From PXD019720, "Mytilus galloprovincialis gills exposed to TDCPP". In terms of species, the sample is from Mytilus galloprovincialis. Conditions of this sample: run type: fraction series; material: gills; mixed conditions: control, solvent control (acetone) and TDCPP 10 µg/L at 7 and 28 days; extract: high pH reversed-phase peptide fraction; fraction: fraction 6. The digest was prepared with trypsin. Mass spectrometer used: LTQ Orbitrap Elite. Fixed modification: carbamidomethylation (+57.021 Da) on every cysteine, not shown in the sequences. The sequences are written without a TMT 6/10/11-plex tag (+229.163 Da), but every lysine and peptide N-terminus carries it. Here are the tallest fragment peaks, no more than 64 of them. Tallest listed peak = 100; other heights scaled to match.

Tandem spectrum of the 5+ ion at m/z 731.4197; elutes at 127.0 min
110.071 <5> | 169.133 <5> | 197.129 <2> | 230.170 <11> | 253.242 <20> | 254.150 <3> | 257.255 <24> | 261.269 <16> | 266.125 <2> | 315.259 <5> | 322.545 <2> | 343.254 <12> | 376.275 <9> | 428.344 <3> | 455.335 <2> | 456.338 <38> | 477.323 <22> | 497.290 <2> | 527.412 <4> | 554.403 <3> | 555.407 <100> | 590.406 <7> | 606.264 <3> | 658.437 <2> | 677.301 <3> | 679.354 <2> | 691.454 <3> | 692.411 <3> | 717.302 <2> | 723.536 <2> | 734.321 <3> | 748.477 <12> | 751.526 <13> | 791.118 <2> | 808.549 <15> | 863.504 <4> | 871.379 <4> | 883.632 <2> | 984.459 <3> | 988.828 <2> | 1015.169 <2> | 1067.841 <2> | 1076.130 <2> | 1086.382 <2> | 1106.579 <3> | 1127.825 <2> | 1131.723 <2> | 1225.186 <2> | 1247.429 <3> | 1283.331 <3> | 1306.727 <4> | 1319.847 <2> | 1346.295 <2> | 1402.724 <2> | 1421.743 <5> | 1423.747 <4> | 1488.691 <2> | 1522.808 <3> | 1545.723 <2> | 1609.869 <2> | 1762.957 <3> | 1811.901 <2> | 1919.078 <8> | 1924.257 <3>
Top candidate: LIVPVGPQGEHQHLLQVDKNEDGTITK - 99%
Modifications: only the fixed ones
Theoretical neutral mass: 3652.0557 Da
Intensity explained: 66%
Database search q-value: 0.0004
Observed mass: 3652.062 Da
Peaks accounted for: imm(H) at 110.07; VP-CO internal at 169.13; VP internal at 197.13; intact tag at 230.17; PVG internal at 254.15; HQ internal at 266.13; a1+ at 315.26; b1+ at 343.25; y1+ at 376.28; a2+ at 428.34; b2+ at 456.34; y2+ at 477.32; a3+ at 527.41; b3+ at 555.41; y3+ at 590.41; PQGEHQ internal at 677.30; y4+ at 691.45; a5+ at 723.54; y5+ at 748.48; b5+ at 751.53; b6+ at 808.55; y6+ at 863.50; y8+ at 1106.58; y13+ at 1919.08